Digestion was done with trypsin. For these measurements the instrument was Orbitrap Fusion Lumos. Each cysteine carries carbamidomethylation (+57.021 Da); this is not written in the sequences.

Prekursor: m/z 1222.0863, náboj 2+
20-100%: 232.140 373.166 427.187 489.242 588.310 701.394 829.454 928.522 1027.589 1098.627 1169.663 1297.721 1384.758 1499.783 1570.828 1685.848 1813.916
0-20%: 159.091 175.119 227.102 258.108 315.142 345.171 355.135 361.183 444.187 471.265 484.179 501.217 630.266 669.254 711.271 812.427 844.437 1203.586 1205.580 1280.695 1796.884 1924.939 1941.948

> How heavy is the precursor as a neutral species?
2442.158 Da, calculated as (m/z − 1.00728) × 2.

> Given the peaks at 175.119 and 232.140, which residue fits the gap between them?
The gap equals 57.021 and corresponds to glycine (G), which has a residue mass of 57.021.

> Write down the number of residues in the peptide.
A total of 21 residues.

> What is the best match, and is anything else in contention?
WWQEQDADSQAAVVQLVQEGR [99%]

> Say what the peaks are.
159.091: W immonium, 175.119: y1+, 232.140: y2+, 258.108: internal QE, 345.171: a2+, 361.183: y3+, 373.166: b2+, 444.187: internal WQE, 489.242: y4+, 588.310: y5+, 630.266: b4+, 701.394: y6+, 812.427: y7-NH3+, 829.454: y7+, 928.522: y8+, 1027.589: y9+, 1098.627: y10+, 1169.663: y11+, 1280.695: y12-NH3+, 1297.721: y12+, 1384.758: y13+, 1499.783: y14+, 1570.828: y15+, 1685.848: y16+, 1796.884: y17-NH3+, 1813.916: y17+, 1924.939: y18-H2O+

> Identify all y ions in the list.
y1, y2, y3, y4, y5, y6, y7, y8, y9, y10, y11, y12, y13, y14, y15, y16 and y17.

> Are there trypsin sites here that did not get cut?
No missed cleavages.

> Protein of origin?
Glycoside hydrolase family 38 N-terminal domain-containing protein (g.41823, A0A1B6F4Q6, Cuerna arida), residues 122 to 142.